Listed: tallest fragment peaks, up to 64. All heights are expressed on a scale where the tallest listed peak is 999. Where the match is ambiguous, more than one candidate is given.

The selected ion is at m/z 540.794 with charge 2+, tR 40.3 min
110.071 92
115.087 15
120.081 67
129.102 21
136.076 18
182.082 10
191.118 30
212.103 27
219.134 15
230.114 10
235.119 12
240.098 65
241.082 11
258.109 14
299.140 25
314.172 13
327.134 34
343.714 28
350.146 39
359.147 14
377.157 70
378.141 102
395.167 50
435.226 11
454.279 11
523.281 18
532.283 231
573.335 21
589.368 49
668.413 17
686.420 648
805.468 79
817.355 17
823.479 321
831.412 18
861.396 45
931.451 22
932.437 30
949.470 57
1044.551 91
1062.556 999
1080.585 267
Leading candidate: QEHPSIRTL
Confidence in the match: secure, 99%
Formula: C46H77N15O15
Share of listed intensity explained: 56%
From protein: Importin-5 (IPO5, O00410)
Protein positions: 184-192
Organism: Homo sapiens
Observed mass: 1079.573 Da
Stretches of unproven order: Q1-E2, S5-L9
Fragment assignments: 110.07: Imm-H | 230.11: a2 | 235.12: int. HP | 240.10: b2-H2O | 241.08: b2-NH3 | 258.11: b2 | 343.71: y6++ | 377.16: b3-H2O | 378.14: b3-NH3 | 395.17: b3 | 454.28: int. PSIR | 532.28: parent-NH3++ | 589.37: y5 | 668.41: y6-H2O | 686.42: y6 | 805.47: y7-H2O | 823.48: y7 | 831.41: b7-NH3 | 1080.59: parent

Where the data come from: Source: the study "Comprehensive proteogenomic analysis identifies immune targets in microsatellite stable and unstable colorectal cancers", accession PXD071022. Sample from Homo sapiens. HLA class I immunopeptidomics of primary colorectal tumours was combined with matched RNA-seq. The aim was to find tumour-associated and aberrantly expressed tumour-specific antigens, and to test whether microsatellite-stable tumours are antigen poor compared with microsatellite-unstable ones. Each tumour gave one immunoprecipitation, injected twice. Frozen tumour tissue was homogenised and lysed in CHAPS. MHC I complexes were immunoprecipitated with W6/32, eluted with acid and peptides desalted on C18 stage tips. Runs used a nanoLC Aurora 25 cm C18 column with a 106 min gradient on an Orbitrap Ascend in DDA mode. The sample: material: primary tumor tissue (large intestine); clinical group: colorectal adenocarcinoma; extract: HLA class I peptides (W6/32 immunoprecipitation). Enzyme field: none; sample not digested. Spectra were acquired on Orbitrap Ascend.